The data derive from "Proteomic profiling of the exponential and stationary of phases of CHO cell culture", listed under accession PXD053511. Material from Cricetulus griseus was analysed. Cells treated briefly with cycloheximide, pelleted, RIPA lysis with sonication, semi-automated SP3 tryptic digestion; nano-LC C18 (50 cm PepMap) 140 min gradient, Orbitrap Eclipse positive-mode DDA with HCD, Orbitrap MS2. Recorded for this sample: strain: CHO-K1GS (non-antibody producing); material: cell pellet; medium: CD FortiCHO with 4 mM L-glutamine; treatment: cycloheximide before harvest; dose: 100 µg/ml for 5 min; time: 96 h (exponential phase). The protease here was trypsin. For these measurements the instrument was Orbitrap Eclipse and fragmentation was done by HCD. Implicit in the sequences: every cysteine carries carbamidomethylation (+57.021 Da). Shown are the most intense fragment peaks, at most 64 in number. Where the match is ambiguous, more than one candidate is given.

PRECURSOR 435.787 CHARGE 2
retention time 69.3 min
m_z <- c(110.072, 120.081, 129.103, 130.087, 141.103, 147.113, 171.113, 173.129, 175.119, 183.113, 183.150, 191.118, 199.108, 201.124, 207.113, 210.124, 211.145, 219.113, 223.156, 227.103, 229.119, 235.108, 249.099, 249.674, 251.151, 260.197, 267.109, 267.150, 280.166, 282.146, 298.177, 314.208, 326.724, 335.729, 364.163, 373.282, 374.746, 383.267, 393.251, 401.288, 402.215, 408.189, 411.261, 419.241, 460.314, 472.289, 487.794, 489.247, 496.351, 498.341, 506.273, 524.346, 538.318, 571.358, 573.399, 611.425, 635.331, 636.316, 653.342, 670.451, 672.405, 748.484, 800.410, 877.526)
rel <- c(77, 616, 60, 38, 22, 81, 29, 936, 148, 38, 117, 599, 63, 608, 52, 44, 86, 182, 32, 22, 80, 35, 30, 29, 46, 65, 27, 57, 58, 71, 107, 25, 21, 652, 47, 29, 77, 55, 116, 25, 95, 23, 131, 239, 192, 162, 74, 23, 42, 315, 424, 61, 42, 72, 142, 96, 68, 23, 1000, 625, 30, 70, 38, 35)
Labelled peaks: 129.103: y(1)-H2O, 130.087: y(1)-NH3, 147.113: y(1), 173.129: a(2), 183.113: b(2)-H2O, 183.150: int(LP-CO), 201.124: b(2), 211.145: int(LP), 260.197: y(2), 280.166: b(3)-H2O, 298.177: b(3), 314.208: int(LSI), 326.724: y(6)-H2O²⁺, 335.729: y(6)²⁺, 373.282: y(3), 383.267: y(7)-H2O²⁺, 393.251: b(4)-H2O, 411.261: b(4), 460.314: y(4), 524.346: int(PLSIL), 573.399: y(5), 670.451: y(6)
Proposed peptide: SLPLSILK [near certain]
Calculated mass: 869.5586 Da; Share of listed intensity explained: 45%; Neutral mass: 869.559 Da; Order not shown by the fragments: S1-L2
Probably co-isolated: AFFSPFR (2+, m/z 436.23): 175.119: y(1), 219.113: b(2), 419.241: y(3), 506.273: y(4), 653.342: y(5), 800.410: y(6)